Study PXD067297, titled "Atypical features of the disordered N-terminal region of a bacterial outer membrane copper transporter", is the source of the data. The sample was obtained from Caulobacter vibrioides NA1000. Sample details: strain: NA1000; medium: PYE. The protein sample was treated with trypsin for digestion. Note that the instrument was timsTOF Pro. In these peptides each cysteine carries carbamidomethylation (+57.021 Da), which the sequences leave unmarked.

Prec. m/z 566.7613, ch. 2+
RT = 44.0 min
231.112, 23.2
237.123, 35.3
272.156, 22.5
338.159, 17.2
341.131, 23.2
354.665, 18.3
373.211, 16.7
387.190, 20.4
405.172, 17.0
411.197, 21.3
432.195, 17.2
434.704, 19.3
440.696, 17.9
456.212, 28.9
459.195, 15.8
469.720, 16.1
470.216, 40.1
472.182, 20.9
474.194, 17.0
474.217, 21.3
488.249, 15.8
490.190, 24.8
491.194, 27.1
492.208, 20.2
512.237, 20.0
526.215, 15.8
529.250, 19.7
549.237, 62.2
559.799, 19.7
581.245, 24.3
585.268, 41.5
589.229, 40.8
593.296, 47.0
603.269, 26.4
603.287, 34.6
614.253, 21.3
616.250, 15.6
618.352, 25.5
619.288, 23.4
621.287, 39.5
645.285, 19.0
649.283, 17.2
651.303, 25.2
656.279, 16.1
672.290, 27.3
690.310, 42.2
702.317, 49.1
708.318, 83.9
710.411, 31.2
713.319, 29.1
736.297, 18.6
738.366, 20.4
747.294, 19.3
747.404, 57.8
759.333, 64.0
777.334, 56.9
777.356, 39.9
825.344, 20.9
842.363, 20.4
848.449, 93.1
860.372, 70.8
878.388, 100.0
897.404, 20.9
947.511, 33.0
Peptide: SALDSFSSTFA
How sure: 0.99
Modifications: none
Theoretical neutral mass: 1131.5084 Da
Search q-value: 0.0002
Protein match: ATP synthase subunit alpha (atpA, B8H5I2)
Position in protein: 500-510
Protein's organism: Caulobacter vibrioides
Neutral mass: 1131.508 Da
Residues the ladder does not order: S1-L3, S8-T9, F10-A11
Annotated peaks: 237.123 y2; 512.237 y5; 272.156 b3; 387.190 b4; 474.217 b5; 621.287 b6; 708.318 b7; 456.212 b5-H2O; 603.269 b6-H2O; 690.310 b7-H2O; 777.334 b8-H2O; 878.388 b9-H2O; 593.296 a6